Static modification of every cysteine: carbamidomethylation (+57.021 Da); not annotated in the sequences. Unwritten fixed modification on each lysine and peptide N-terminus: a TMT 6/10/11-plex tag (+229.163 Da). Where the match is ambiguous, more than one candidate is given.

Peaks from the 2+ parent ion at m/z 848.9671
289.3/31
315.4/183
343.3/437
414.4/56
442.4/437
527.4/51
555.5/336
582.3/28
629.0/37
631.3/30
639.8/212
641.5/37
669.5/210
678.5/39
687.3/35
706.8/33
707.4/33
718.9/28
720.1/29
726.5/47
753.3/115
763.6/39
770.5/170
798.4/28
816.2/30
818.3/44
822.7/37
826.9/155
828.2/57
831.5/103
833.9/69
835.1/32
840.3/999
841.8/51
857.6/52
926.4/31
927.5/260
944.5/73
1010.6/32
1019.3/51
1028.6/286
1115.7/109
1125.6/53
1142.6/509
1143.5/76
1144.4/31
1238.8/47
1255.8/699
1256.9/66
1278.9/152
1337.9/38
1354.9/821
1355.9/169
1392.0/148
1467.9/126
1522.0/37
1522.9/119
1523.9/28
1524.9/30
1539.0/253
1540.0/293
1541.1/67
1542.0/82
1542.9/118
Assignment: IVLNTSSGNYLMR (prob. 99%)
Molecular formula: C71[13C]4H126N19[15N]O22S | Calculated mass: 1695.9181 Da | Precursor error: +0.9 ppm | Explained intensity: 74% | Backbone bonds with an ion: 11 of 12 | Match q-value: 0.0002 | Precursor neutral mass: 1695.920 Da
Matched peaks: 582.3: y4, 753.3: y6, 927.5: y8, 1028.6: y9, 1142.6: y10, 1255.8: y11, 1354.9: y12, 343.3: b1, 442.4: b2, 555.5: b3, 669.5: b4, 770.5: b5, 857.6: b6, 944.5: b7, 1115.7: b9, 1278.9: b10, 1392.0: b11, 1522.9: b12, 289.3: y2-NH3, 678.5: y5-H2O, 1010.6: y9-H2O, 1125.6: y10-NH3, 315.4: a1, 414.4: a2, 527.4: a3, 641.5: a4, 840.3: parent-H2O++, 1143.5: y10 iso1, 1256.9: y11 iso1, 1355.9: y12 iso1, 1523.9: b12 iso1

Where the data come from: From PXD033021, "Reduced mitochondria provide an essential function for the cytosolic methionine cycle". The specimen is from Paratrimastix pyriformis. Recorded for this sample: material: cells; tmt channels: differential centrifugation subcellular fractions (LOPIT). Proteolytic enzyme: trypsin. Instrument: Orbitrap Fusion (fragmentation by CID). MS2 resolution: low (0.5 m/z tolerance).